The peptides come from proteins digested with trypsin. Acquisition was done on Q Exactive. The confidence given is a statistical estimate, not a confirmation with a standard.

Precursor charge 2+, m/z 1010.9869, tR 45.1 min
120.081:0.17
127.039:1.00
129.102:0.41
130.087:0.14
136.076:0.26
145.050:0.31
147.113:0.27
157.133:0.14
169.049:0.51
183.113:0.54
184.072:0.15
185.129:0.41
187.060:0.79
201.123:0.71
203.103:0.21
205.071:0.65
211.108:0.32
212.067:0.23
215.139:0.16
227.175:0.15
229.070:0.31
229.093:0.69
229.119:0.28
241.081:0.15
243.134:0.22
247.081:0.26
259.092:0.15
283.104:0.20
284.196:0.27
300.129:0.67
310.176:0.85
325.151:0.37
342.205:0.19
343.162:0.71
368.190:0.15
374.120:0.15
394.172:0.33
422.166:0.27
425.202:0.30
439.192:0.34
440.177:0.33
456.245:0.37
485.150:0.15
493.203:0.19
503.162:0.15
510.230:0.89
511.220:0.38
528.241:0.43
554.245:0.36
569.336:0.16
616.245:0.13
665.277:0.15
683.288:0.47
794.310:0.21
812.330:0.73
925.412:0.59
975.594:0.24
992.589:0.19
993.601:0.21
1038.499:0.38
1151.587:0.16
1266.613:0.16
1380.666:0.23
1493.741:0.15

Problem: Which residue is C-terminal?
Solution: Lysine [K].

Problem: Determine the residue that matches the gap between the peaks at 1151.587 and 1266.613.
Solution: A residue mass of 115.027, that of aspartate (D), matches the observed gap of 115.026.

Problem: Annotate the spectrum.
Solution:
| m/z | ion |
|---|---|
| 147.113 | y1 +K |
| 310.176 | y2 +Y |
| 425.202 | y3 +D |
| 554.245 | y4 +E |
| 683.288 | y5 +E |
| 812.330 | y6 +E |
| 925.412 | y7 +I |
| 1038.499 | y8 +L |
| 1151.587 | y9 +L |
| 1266.613 | y10 +D |
| 1493.741 | y12 +LN |
| 229.119 | b2 +EV |
| 343.162 | b3 +N |
| 528.241 | b5 +NA |
| 129.102 | y1-H2O |
| 130.087 | y1-NH3 |
| 665.277 | y5-H2O |
| 211.108 | b2-H2O |
| 325.151 | b3-H2O |
| 439.192 | b4-H2O |
| 440.177 | b4-NH3 |
| 510.230 | b5-H2O |
| 511.220 | b5-NH3 |
| 201.123 | a2 |
| 157.133 | internal AL-CO |
| 185.129 | internal AL |
| 215.139 | internal IE-CO |
| 227.175 | internal LL |
| 229.093 | internal NN |
| 241.081 | internal EE-H2O |
| 243.134 | internal IE |
| 259.092 | internal EE |
| 300.129 | internal NNA |
| 342.205 | internal DLL |
| 374.120 | internal EED |
| 456.245 | internal LNDL |
| 503.162 | internal EEED |
| 136.076 | imm(Y) |

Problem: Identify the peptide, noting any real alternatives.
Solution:
* EVNNALNDLLIEEEDYK - 99%

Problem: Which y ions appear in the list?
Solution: y1, y2, y3, y4, y5, y6, y7, y8, y9, y10 and y12.